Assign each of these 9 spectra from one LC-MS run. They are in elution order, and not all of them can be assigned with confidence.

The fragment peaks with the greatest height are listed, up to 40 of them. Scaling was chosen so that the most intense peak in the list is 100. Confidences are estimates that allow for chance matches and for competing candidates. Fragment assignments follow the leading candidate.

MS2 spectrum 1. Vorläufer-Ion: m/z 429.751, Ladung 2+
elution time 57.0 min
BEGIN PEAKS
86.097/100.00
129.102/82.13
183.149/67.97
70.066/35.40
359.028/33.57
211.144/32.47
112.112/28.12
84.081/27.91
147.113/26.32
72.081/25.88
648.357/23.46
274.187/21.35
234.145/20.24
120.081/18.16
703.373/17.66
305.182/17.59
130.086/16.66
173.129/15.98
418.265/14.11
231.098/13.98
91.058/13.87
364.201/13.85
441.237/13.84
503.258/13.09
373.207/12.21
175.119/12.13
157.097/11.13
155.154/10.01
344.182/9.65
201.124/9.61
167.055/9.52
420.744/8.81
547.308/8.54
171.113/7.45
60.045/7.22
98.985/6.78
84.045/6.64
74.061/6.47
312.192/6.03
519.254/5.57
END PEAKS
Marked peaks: immonium S at 60.045, immonium T at 74.061, immonium E-18 at 84.045, immonium K-17 at 84.081, immonium L/I at 86.097, a_1 at 112.112, y_1-18 at 129.102, y_1-17 at 130.086, y_1 at 147.113, a_2 at 183.149, y_4-17(2+) at 201.124, b_2 at 211.144, internal TE at 231.098, y_2 at 234.145, y_3 at 305.182, b_3 at 312.192, internal TEI at 344.182, y_4 at 418.265, precursor-18(2+) at 420.744, b_4 at 441.237, y_5 at 547.308, y_6 at 648.357
Putative peptide: [Delta:H(2)C(2)]-LATEIASK, 0.90
Modifications: an acetaldehyde adduct on the N-terminus
Bond coverage: 6 of 7
Precursor neutral mass: 857.487 Da
Order taken from the database: L1-A2

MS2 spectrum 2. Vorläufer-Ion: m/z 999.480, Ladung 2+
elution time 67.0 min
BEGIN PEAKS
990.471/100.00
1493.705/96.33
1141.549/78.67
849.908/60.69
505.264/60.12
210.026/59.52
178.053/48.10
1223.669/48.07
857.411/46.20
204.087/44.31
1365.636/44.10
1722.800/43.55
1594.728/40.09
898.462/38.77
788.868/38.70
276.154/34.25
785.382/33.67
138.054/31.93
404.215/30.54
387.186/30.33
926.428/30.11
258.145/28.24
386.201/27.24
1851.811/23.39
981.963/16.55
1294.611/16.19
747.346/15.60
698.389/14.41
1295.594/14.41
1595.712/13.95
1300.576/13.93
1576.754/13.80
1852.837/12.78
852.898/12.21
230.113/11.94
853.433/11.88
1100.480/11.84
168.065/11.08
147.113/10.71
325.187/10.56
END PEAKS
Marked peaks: y_1 at 147.113, internal QT at 230.113, y_2-18 at 258.145, y_2 at 276.154, y_3-18 at 386.201, y_3-17 at 387.186, y_3 at 404.215, y_4 at 505.264, b_6 at 698.389, b_13(2+) at 747.346, y_13(2+) at 785.382, b_14-18(2+) at 788.868, y_14(2+) at 849.908, b_15-18(2+) at 852.898, y_7 at 857.411, b_8 at 898.462, b_16(2+) at 926.428, precursor-18(2+) at 990.471, y_9 at 1100.480, b_10 at 1141.549, b_11 at 1294.611, y_11 at 1300.576, b_12 at 1365.636, b_13 at 1493.705, b_14-18 at 1576.754, b_14 at 1594.728, b_15 at 1722.800, b_16 at 1851.811
Putative peptide: LADELRAEQDH[Oxidation]AQTQEK, 0.90
Modifications: oxidation on H11
Bond coverage: 11 of 16
Precursor neutral mass: 1996.945 Da
Order taken from the database: L1-D3, L5-R6, A7-E8, Q9-D10

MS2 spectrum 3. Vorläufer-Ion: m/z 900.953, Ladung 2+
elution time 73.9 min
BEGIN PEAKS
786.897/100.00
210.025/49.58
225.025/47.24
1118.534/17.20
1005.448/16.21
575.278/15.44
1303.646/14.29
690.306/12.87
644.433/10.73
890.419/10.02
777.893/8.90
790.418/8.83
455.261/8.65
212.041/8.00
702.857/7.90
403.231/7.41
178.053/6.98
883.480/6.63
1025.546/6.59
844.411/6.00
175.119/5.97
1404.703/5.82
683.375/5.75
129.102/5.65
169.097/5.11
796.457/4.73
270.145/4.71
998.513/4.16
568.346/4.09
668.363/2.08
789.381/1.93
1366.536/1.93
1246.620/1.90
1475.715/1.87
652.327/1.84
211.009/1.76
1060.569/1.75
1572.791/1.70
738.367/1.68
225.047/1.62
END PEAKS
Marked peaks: internal PA at 169.097, y_1 at 175.119, internal PAT at 270.145, y_3 at 403.231, internal PATGK at 455.261, internal PATGKI at 568.346, y_5 at 575.278, y_12(2+) at 652.327, b_7 at 683.375, y_6 at 690.306, y_13(2+) at 702.857, y_14(2+) at 738.367, y_15-18(2+) at 777.893, y_15(2+) at 786.897, y_7 at 789.381, b_8 at 796.457, y_16(2+) at 844.411, y_8 at 890.419, y_9 at 1005.448, y_10 at 1118.534, y_11 at 1246.620, y_12 at 1303.646, y_13 at 1404.703, y_14 at 1475.715, y_15 at 1572.791
Putative peptide: IDPATGKIDTVN[Deamidated]GDVER, 0.99
Modifications: deamidation on N12
Bond coverage: 14 of 16
Precursor neutral mass: 1799.891 Da
Order taken from the database: G13-D14, V15-E16

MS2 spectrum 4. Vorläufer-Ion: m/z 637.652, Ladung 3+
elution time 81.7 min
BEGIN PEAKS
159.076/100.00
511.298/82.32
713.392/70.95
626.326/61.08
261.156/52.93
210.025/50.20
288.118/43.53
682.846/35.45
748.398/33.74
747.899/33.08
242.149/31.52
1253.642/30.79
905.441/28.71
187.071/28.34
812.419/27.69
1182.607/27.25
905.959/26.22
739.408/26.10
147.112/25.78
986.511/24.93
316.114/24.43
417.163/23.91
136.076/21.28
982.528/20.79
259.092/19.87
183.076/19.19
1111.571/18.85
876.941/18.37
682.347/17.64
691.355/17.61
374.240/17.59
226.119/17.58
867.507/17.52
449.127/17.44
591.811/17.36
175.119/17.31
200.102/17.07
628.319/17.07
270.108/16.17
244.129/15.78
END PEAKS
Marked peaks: y_1 at 147.112, b_2 at 159.076, internal GE at 187.071, internal QA at 200.102, internal LQ at 242.149, y_2-17 at 244.129, internal EE at 259.092, y_2 at 261.156, b_3-18 at 270.108, b_3 at 288.118, internal GEE at 316.114, y_3 at 374.240, b_4 at 417.163, y_4 at 511.298, y_10(2+) at 591.811, y_5 at 626.326, y_12-18(2+) at 682.347, y_12-17(2+) at 682.846, y_12(2+) at 691.355, y_6 at 739.408, y_13(2+) at 747.899, y_13(2+) iso1 at 748.398, y_14(2+) at 812.419, y_7 at 867.507, y_15(2+) at 876.941, y_16(2+) at 905.441, y_8 at 982.528, y_9 at 1111.571, y_10 at 1182.607, y_11 at 1253.642
Putative peptide: TGEELQAAEDKIN[Deamidated]HLNK, 0.99
Modifications: deamidation on N13
Bond coverage: 16 of 16
Precursor neutral mass: 1909.934 Da
Order taken from the database: none

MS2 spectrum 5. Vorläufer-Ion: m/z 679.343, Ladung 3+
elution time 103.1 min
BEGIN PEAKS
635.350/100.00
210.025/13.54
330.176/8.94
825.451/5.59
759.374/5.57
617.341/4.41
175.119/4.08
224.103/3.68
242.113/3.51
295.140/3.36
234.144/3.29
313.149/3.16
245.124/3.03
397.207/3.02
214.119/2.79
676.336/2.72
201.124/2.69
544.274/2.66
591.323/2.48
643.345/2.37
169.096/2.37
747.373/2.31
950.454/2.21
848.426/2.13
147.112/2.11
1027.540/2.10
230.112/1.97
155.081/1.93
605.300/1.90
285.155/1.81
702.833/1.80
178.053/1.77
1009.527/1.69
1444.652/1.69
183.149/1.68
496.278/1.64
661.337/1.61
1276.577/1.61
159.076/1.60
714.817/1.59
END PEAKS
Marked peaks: y_1 at 175.119, b_3-18 at 242.113, b_4-18 at 313.149, y_6 at 605.300, y_7 at 676.336, y_8 at 747.373, y_9 at 848.426
Putative peptide: TSAAVAGAATATAAATAASAASNR as its M+2 isotope, 0.60
Precursor neutral mass: 2035.007 Da (M+2 peak)

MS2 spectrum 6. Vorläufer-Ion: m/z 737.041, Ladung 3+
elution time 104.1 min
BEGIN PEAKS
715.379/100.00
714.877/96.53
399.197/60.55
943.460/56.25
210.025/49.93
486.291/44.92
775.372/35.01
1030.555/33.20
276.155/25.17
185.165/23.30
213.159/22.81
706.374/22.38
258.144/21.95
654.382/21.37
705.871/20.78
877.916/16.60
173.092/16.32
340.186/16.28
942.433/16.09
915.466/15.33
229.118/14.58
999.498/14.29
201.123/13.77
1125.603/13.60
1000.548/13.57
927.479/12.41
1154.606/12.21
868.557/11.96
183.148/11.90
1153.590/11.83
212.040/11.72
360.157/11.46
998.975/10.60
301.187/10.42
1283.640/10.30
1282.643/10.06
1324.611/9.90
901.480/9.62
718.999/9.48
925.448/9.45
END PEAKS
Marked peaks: y_3-17(2+) at 173.092, a_2 at 185.165, b_2 at 213.159, y_5-17(2+) at 258.144, y_15(2+) at 877.916, y_16(2+) at 942.433, y_17(2+) at 998.975, y_11 at 1324.611
Putative peptide: VLIESTELN[Deamidated]DDQYRLGNTK, 0.30; else VLIESTELNDDQYRLGN[Deamidated]TK, 0.15
The doubt is over which residue is modified.
Precursor neutral mass: 2208.101 Da

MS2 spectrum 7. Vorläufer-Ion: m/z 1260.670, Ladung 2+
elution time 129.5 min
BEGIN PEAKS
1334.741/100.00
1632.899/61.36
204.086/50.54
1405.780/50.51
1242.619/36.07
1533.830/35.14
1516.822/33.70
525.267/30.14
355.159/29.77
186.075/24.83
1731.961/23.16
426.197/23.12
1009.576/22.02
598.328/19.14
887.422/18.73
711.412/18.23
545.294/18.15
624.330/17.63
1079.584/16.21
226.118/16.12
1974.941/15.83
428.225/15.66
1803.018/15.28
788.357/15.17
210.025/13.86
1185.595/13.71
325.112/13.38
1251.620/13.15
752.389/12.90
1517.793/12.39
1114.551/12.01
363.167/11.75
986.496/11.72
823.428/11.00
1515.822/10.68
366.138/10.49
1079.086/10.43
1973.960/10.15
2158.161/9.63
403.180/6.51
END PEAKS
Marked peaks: internal QP at 226.118, internal PQE at 355.159, b_3 at 363.167, internal PQEA at 426.197, y_4 at 428.225, internal PQEAV at 525.267, y_6 at 598.328, internal PQEAVV at 624.330, y_7 at 711.412, b_7 at 788.357, b_8 at 887.422, b_9 at 986.496, y_10 at 1009.576, y_21(2+) at 1079.086, y_21(2+) iso1 at 1079.584, b_10 at 1114.551, b_11 at 1185.595, y_13 at 1334.741, y_14 at 1405.780, y_15-18 at 1515.822, y_15-17 at 1516.822, y_15 at 1533.830, y_16 at 1632.899, y_17 at 1731.961, y_18 at 1803.018
Putative peptide: YAQPQEAVVQAPEVGQILGISGHK as its M+1 isotope, 0.90
Modifications: none
Bond coverage: 11 of 23
Precursor neutral mass: 2519.325 Da (M+1 peak)
Order taken from the database: Y1-Q3, P4-E6, P12-V14, G15-I17, G19-I20, S21-K24

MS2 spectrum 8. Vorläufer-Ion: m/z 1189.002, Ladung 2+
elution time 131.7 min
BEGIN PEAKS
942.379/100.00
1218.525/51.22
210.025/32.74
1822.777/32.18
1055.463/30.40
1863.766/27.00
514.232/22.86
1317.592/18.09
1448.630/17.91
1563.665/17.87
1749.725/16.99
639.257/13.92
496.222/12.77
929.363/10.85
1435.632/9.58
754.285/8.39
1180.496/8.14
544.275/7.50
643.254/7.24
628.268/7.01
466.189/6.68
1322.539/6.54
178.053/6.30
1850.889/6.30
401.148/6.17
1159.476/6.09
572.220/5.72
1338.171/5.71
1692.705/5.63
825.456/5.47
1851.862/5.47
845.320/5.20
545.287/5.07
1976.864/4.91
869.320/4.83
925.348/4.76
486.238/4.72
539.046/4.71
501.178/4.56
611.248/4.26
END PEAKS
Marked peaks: b_3 at 401.148, y_3 at 466.189, a_4 at 486.238, b_4-18 at 496.222, b_4 at 514.232, b_5-17 at 611.248, y_6 at 845.320, y_7-17 at 925.348, b_8 at 929.363, y_7 at 942.379, y_8 at 1055.463, b_10 at 1159.476, precursor-17(2+) at 1180.496, y_9 at 1218.525, y_10 at 1317.592, b_11 at 1322.539, b_12 at 1435.632, y_11 at 1448.630, y_12 at 1563.665, y_13 at 1692.705, y_14 at 1749.725, y_15 at 1863.766, y_16 at 1976.864
Putative peptide: C[Pyro-carbamidomethyl]EKINGEDMVYLPSYEMC[Carbamidomethyl]R, 0.70
Precursor neutral mass: 2375.989 Da

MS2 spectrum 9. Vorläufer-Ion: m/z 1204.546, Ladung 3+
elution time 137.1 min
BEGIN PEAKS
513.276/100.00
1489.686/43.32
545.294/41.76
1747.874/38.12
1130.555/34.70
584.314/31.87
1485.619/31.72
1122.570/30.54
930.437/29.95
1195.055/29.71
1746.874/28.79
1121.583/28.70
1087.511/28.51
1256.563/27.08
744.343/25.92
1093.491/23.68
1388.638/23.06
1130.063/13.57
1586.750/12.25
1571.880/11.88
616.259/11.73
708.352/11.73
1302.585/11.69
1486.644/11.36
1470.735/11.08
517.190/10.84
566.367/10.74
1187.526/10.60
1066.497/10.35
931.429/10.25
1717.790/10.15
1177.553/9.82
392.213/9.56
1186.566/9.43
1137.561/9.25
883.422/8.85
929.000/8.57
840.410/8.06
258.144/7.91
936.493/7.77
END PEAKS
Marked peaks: b_3 at 258.144, y_5 at 513.276, y_6 at 584.314, y_7 at 744.343, y_9 at 1093.491, y_10 at 1256.563, y_12 at 1485.619
Putative peptide: TGVVGPENYNGSNDYGIFQINDYYWC[Carbamidomethyl]APPSGR as its M+1 isotope, 0.45; else TGVVGPENYNGSNDYGIFQINN[Deamidated]YYWC[Carbamidomethyl]APPSGR as its M+1 isotope, 0.20; else TGVVGPENYNGSNDYGIFQIN[Deamidated]NYYWC[Carbamidomethyl]APPSGR as its M+1 isotope, 0.15; else TGVVGPENYNGSNDYGIFQINNYYWC[Carbamidomethyl]APPSGR as its M+2 isotope, 0.05
Precursor neutral mass: 3610.616 Da (M+1 peak)

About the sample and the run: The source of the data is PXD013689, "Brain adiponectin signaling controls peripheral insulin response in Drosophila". The sample was taken from Drosophila melanogaster. Sample details: material: whole larvae lysate; extract: anti-Myc immunoprecipitation. Protease used: trypsin. The mass spectrometer used for acquisition was Q Exactive.